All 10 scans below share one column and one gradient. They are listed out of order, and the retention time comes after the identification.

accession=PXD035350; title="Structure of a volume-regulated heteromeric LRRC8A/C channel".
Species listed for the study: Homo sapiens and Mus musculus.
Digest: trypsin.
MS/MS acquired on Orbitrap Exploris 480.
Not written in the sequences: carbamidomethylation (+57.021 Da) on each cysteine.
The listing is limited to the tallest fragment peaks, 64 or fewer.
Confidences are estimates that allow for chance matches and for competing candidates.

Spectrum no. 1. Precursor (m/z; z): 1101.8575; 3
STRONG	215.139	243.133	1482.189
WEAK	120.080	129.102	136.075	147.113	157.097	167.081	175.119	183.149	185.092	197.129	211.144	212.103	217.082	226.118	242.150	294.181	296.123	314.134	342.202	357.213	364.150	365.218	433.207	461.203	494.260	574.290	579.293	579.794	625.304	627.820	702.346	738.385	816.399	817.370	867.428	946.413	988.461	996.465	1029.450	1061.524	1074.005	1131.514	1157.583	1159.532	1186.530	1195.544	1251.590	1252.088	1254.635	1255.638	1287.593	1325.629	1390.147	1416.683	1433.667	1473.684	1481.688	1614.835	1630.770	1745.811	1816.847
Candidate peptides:
* LEVPSEFLQDETVADTNKQYEELMEAFK | 0.99
Annotation: 147.113 (y1) | 294.181 (y2) | 365.218 (y3) | 494.260 (y4) | 625.304 (y5) | 738.385 (y6) | 867.428 (y7) | 996.465 (y8) | 1159.532 (y9) | 1630.770 (y13) | 1745.811 (y14) | 1816.847 (y15) | 1251.590 (y21^2) | 1481.688 (y25^2) | 243.133 (b2) | 342.202 (b3) | 129.102 (y1-18) | 1186.530 (y20-17^2) | 215.139 (a2) | 157.097 (int PS-28) | 167.081 (int PS-18) | 185.092 (int PS) | 197.129 (int VP) | 217.082 (int SE) | 242.150 (int LQ) | 296.123 (int PSE-18) | 314.134 (int PSE) | 364.150 (int SEF) | 461.203 (int PSEF) | 574.290 (int PSEFL) | 702.346 (int PSEFLQ) | 120.080 (immonium F) | 136.075 (immonium Y) | 1252.088 (y21^2 M+1)
Retention time: 98.6 min

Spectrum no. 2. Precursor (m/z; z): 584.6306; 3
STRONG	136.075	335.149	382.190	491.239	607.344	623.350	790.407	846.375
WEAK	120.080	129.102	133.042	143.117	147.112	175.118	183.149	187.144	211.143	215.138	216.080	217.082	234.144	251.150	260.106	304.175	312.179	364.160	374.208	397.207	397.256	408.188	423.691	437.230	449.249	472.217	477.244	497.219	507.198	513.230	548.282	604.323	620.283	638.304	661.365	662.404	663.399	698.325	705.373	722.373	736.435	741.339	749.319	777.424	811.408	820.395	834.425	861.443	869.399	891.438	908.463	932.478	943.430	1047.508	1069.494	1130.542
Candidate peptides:
* YRDLIEAADTIGQMR | 0.99
Annotation: 175.118 (y1) | 491.239 (y4) | 604.323 (y5) | 705.373 (y6) | 820.395 (y7) | 891.438 (y8) | 548.282 (b4) | 661.365 (b5) | 790.407 (b6) | 861.443 (b7) | 932.478 (b8) | 1047.508 (b9) | 1130.542 (b10-18) | 136.075 (immonium Y)
Probably co-isolated: GNHFEILPPELGDCR, charge 3, m/z 585.28; its peaks: 335.149 (y2) | 507.198 (y4) | 620.283 (y5) | 698.325 (b6) | 749.319 (y6) | 811.408 (b7) | 846.375 (y7) | 908.463 (b8) | 943.430 (y8)
Retention time: 90.0 min

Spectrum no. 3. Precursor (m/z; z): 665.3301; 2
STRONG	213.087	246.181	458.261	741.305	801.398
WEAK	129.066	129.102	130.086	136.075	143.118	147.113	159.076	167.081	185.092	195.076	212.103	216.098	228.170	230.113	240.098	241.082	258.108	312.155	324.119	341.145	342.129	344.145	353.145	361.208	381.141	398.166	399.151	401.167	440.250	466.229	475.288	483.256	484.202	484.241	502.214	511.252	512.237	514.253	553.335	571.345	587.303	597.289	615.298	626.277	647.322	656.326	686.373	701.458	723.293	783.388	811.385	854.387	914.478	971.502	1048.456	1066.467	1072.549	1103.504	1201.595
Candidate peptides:
* QETGIDDIPDVK | 0.99
Annotation: 147.113 (y1) | 246.181 (y2) | 361.208 (y3) | 458.261 (y4) | 571.345 (y5) | 686.373 (y6) | 801.398 (y7) | 914.478 (y8) | 971.502 (y9) | 1072.549 (y10) | 1201.595 (y11) | 258.108 (b2) | 129.102 (y1-18) | 130.086 (y1-17) | 228.170 (y2-18) | 440.250 (y4-18) | 553.335 (y5-18) | 783.388 (y7-18) | 240.098 (b2-18) | 241.082 (b2-17) | 341.145 (b3-18) | 342.129 (b3-17) | 398.166 (b4-18) | 399.151 (b4-17) | 511.252 (b5-18) | 512.237 (b5-17) | 626.277 (b6-18) | 741.305 (b7-18) | 854.387 (b8-18) | 1066.467 (b10-18) | 230.113 (a2) | 656.326 (precursor-18^2) | 159.076 (int TG) | 185.092 (int PD-28) | 213.087 (int PD) | 312.155 (int PDV) | 344.145 (int IDD) | 401.167 (int GIDD)
Retention time: 65.2 min

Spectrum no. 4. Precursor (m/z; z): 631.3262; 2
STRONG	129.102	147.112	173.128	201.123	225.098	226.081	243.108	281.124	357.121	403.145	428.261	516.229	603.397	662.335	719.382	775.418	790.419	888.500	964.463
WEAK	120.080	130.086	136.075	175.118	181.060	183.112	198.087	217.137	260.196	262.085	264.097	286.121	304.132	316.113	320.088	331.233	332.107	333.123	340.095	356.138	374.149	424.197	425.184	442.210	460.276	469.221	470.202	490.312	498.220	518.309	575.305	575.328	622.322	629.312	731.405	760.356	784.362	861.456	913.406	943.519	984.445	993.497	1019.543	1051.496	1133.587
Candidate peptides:
* QNMILSDEAIK | 0.99
Annotation: 147.112 (y1) | 260.196 (y2) | 331.233 (y3) | 460.276 (y4) | 575.305 (y5) | 662.335 (y6) | 775.418 (y7) | 888.500 (y8) | 1019.543 (y9) | 1133.587 (y10) | 243.108 (b2) | 374.149 (b3) | 129.102 (y1-18) | 130.086 (y1-17) | 225.098 (b2-18) | 226.081 (b2-17) | 356.138 (b3-18) | 357.121 (b3-17) | 469.221 (b4-18) | 470.202 (b4-17) | 784.362 (b7-18) | 913.406 (b8-18) | 984.445 (b9-18) | 622.322 (precursor-18^2) | 173.128 (int LS-28) | 183.112 (int LS-18) | 201.123 (int LS) | 316.113 (int DEA) | 332.107 (int SDE) | 403.145 (int SDEA)
Retention time: 68.4 min

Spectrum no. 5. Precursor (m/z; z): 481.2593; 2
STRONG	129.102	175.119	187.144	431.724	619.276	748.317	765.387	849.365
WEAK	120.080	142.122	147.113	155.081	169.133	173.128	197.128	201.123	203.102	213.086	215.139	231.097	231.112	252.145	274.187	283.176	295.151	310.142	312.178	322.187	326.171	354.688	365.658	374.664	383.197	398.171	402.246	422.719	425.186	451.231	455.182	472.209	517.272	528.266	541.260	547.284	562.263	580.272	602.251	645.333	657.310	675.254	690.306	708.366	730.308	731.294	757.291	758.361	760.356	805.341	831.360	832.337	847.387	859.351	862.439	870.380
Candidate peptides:
* VPGKEEFR | 0.99
Annotation: 175.119 (y1) | 322.187 (y2) | 451.231 (y3) | 580.272 (y4) | 708.366 (y5) | 354.688 (y5^2) | 765.387 (y6) | 383.197 (y6^2) | 862.439 (y7) | 431.724 (y7^2) | 197.128 (b2) | 562.263 (y4-18) | 422.719 (y7-18^2) | 169.133 (a2) | 283.176 (int PGK) | 541.260 (int PGKEE) | 120.080 (immonium F)
Retention time: 30.1 min

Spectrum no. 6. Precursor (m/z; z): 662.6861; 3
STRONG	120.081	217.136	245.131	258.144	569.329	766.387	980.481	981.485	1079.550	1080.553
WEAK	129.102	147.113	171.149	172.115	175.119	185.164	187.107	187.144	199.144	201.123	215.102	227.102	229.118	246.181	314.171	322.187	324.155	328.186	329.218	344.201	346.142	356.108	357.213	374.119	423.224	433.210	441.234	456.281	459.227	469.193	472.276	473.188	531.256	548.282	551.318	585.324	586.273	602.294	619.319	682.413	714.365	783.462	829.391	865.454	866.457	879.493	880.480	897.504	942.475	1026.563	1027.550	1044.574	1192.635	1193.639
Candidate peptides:
* SGLVVEEDLFNTLPPEVK | 0.99
Annotation: 147.113 (y1) | 246.181 (y2) | 472.276 (y4) | 569.329 (y5) | 682.413 (y6) | 783.462 (y7) | 897.504 (y8) | 1044.574 (y9) | 258.144 (b3) | 357.213 (b4) | 456.281 (b5) | 585.324 (b6) | 714.365 (b7) | 829.391 (b8) | 942.475 (b9) | 129.102 (y1-18) | 551.318 (y5-18) | 879.493 (y8-18) | 880.480 (y8-17) | 1026.563 (y9-18) | 1027.550 (y9-17) | 329.218 (a4) | 324.155 (int PPE) | 328.186 (int VVE) | 356.108 (int EED-18) | 374.119 (int EED) | 423.224 (int PPEV) | 473.188 (int VEED) | 120.081 (immonium F)
Probably co-isolated: MLVDVFAPEFR, charge 2, m/z 662.34; its peaks: 175.119 (y1) | 245.131 (b2) | 322.187 (y2) | 344.201 (b3) | 459.227 (b4) | 548.282 (y4) | 619.319 (y5) | 766.387 (y6) | 865.454 (y7) | 980.481 (y8) | 1079.550 (y9) | 1192.635 (y10)
Retention time: 97.5 min

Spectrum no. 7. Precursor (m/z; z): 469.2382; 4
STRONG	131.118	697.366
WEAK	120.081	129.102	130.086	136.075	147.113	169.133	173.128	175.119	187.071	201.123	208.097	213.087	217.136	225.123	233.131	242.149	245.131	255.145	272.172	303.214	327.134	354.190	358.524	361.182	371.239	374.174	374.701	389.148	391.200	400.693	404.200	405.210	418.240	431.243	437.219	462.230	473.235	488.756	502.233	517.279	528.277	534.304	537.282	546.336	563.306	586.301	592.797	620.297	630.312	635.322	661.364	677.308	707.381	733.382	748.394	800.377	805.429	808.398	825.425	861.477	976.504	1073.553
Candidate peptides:
* LMEQLGEPDLSDKDRK | 0.99
Annotation: 147.113 (y1) | 303.214 (y2) | 418.240 (y3) | 546.336 (y4) | 661.364 (y5) | 748.394 (y6) | 374.701 (y6^2) | 861.477 (y7) | 431.243 (y7^2) | 976.504 (y8) | 488.756 (y8^2) | 1073.553 (y9) | 537.282 (y9^2) | 358.524 (y9^3) | 630.312 (y11^2) | 245.131 (b2) | 374.174 (b3) | 502.233 (b4) | 129.102 (y1-18) | 130.086 (y1-17) | 528.277 (y9-18^2) | 592.797 (y10-18^2) | 217.136 (a2) | 389.148 (int MEQ)
Probably co-isolated: LQYYVPR, charge 2, m/z 469.76; its peaks: 175.119 (y1) | 242.149 (b2) | 272.172 (y2) | 371.239 (y3) | 405.210 (b3) | 534.304 (y4) | 697.366 (y5) | 825.425 (y6)
Retention time: 58.0 min

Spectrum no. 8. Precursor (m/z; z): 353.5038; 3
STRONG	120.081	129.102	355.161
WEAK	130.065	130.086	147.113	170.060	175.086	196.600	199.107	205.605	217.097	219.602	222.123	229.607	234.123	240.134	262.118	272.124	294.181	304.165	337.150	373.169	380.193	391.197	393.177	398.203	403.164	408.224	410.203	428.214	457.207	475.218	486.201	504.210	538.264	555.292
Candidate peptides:
* EKDMFNFK | 0.99
Annotation: 147.113 (y1) | 294.181 (y2) | 408.224 (y3) | 555.292 (y4) | 373.169 (b3) | 504.210 (b4) | 129.102 (y1-18) | 130.086 (y1-17) | 391.197 (y3-17) | 538.264 (y4-17) | 240.134 (b2-18) | 355.161 (b3-18) | 486.201 (b4-18) | 234.123 (int FN-28) | 262.118 (int FN) | 120.081 (immonium F)
Retention time: 61.8 min

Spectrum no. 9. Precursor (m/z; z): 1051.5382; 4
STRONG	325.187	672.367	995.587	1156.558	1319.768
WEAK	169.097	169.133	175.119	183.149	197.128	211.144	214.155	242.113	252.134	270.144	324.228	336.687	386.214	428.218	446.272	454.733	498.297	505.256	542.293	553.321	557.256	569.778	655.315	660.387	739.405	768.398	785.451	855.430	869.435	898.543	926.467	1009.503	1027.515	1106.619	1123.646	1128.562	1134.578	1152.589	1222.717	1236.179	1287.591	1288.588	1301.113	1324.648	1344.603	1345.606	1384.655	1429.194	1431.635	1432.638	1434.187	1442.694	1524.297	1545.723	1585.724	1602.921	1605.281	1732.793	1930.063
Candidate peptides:
* RGTAPGDLSATEPATCFPSTQKPTEPSVPVQPLLPESLAR | 0.99
Annotation: 175.119 (y1) | 446.272 (y4) | 672.367 (y6) | 336.687 (y6^2) | 785.451 (y7) | 898.543 (y8) | 995.587 (y9) | 498.297 (y9^2) | 1123.646 (y10) | 1222.717 (y11) | 1319.768 (y12) | 660.387 (y12^2) | 1602.921 (y15) | 1930.063 (y18) | 1236.179 (y23^2) | 1524.297 (y28^2) | 386.214 (b4) | 655.315 (b7) | 768.398 (b8) | 855.430 (b9) | 428.218 (b9^2) | 926.467 (b10) | 1027.515 (b11) | 1156.558 (b12) | 1324.648 (b14) | 1585.724 (b16) | 1732.793 (b17) | 1301.113 (b25^2) | 1442.694 (b28^2) | 1106.619 (y10-17) | 553.321 (y10-18^2) | 454.733 (b10-18^2) | 1009.503 (b11-18) | 505.256 (b11-18^2) | 569.778 (b12-18^2) | 1384.655 (b27-17^2) | 1434.187 (b28-17^2) | 1128.562 (a12) | 169.097 (int AP) | 169.133 (int VP-28) | 183.149 (int PL-28) | 197.128 (int VP) | 211.144 (int PL) | 252.134 (int TAP-18) | 270.144 (int TAP) | 324.228 (int PLL) | 325.187 (int PVQ) | 542.293 (int PSTQK)
Retention time: 93.8 min

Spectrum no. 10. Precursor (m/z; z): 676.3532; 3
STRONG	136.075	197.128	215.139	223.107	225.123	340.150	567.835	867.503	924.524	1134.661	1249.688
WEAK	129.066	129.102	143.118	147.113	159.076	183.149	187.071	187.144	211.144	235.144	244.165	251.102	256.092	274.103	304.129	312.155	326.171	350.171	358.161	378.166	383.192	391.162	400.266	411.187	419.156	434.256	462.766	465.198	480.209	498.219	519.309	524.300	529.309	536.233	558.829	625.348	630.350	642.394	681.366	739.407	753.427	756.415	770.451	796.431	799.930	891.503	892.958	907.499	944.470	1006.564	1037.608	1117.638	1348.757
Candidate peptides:
* EIDASYVDPLGPQIERPK | 0.99
Annotation: 147.113 (y1) | 244.165 (y2) | 400.266 (y3) | 529.309 (y4) | 642.394 (y5) | 770.451 (y6) | 867.503 (y7) | 434.256 (y7^2) | 924.524 (y8) | 462.766 (y8^2) | 1037.608 (y9) | 519.309 (y9^2) | 1134.661 (y10) | 567.835 (y10^2) | 1249.688 (y11) | 625.348 (y11^2) | 1348.757 (y12) | 756.415 (y13^2) | 799.930 (y14^2) | 892.958 (y16^2) | 358.161 (b3) | 129.102 (y1-18) | 753.427 (y6-17) | 907.499 (y8-17) | 1117.638 (y10-17) | 558.829 (y10-18^2) | 225.123 (b2-18) | 340.150 (b3-18) | 411.187 (b4-18) | 498.219 (b5-18) | 215.139 (a2) | 159.076 (int AS) | 183.149 (int PL-28) | 187.071 (int DA) | 211.144 (int PL) | 223.107 (int SY-28) | 251.102 (int SY) | 256.092 (int DAS-18) | 274.103 (int DAS) | 312.155 (int VDP) | 326.171 (int DPL) | 350.171 (int SYV) | 378.166 (int YVD) | 383.192 (int DPLG) | 465.198 (int SYVD) | 136.075 (immonium Y)
Retention time: 80.8 min